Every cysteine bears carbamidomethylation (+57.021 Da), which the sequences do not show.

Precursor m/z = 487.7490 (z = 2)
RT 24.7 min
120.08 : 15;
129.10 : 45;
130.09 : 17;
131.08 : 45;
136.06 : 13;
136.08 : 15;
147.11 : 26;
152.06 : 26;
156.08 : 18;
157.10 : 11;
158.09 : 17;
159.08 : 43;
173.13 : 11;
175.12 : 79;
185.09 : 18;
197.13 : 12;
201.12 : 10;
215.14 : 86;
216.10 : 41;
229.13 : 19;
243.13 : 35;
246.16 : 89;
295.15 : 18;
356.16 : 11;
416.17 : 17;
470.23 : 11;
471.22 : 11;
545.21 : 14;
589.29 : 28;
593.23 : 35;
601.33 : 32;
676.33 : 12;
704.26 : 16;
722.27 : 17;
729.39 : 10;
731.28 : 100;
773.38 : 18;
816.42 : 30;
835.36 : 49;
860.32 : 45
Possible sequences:
1. SASQIPSER | 99%
Elemental formula: C39H67N13O16; Calculated monoisotopic mass: 973.4829 Da; Error: +0.6 ppm; Backbone bonds with an ion: 4 of 8; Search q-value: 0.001; Species: Homo sapiens; Neutral mass: 973.483 Da; Residues the ladder does not order: S1-A2, I5-E8
Peak assignments: 175.12: y1, 601.33: y5, 729.39: y6, 816.42: y7, 159.08: b2, 158.09: y1-NH3, 470.23: y4-H2O, 471.22: y4-NH3, 356.16: b4-H2O, 131.08: a2

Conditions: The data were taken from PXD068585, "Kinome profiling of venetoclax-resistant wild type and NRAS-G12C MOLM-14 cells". The sample derives from Homo sapiens. Sample conditions: strain: MOLM-14; material: cells; genotype: NRAS G12C; extract: multiplexed kinase inhibitor bead enrichment. Digestion: trypsin. Peptides were fragmented with HCD and the spectra were recorded on Q Exactive HF.